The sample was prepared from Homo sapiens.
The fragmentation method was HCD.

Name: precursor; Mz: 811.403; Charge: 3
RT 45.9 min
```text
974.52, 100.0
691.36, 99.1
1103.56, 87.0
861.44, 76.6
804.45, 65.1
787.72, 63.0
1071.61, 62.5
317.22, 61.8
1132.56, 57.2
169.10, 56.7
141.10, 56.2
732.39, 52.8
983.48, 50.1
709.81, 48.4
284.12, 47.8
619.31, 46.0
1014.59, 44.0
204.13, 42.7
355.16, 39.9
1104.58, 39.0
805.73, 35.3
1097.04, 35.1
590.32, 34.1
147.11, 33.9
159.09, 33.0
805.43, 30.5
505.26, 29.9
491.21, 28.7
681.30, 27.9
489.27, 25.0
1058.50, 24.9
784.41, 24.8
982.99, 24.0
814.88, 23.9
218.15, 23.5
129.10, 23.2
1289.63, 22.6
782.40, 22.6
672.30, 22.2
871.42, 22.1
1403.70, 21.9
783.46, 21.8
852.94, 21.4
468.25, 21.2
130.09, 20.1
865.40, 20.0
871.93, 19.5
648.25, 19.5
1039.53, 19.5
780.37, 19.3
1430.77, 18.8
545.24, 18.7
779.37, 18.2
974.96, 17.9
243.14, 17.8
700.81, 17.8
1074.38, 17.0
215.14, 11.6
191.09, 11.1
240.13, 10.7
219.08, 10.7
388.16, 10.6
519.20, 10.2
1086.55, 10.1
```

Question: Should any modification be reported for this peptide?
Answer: The answer is no.

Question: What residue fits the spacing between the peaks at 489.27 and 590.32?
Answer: The gap amounts to 101.05; the matching residue is threonine (T) at residue mass 101.05.

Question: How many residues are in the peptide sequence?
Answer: A total of 24 residues.

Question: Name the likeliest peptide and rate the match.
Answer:
#1 APADLMEHHSGSQGPLLTTGDLGK	99%

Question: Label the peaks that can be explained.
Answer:
| m/z | ion |
|---|---|
| 129.10 | y1-H2O |
| 130.09 | y1-NH3 |
| 141.10 | a2 |
| 147.11 | y1 |
| 169.10 | b2 |
| 204.13 | y2 |
| 215.14 | int(LT) |
| 240.13 | b3 |
| 284.12 | int(PAD) |
| 317.22 | y3 |
| 355.16 | b4 |
| 468.25 | b5 |
| 489.27 | y5 |
| 545.24 | b10²⁺ |
| 590.32 | y6 |
| 672.30 | b13-H2O²⁺ |
| 681.30 | b13²⁺ |
| 691.36 | y7 |
| 700.81 | b14-H2O²⁺ |
| 709.81 | b14²⁺ |
| 784.41 | y16²⁺ |
| 787.72 | y23³⁺ |
| 804.45 | y8 |
| 805.73 | p-NH3³⁺ |
| 814.88 | b16²⁺ |
| 852.94 | y17²⁺ |
| 871.42 | b17²⁺ |
| 982.99 | y19²⁺ |
| 983.48 | y19²⁺+i |
| 1014.59 | y10 |
| 1039.53 | y20²⁺ |
| 1058.50 | b21²⁺ |
| 1071.61 | y11 |
| 1097.04 | y21²⁺ |
| 1132.56 | y22²⁺ |
| 1430.77 | y15 |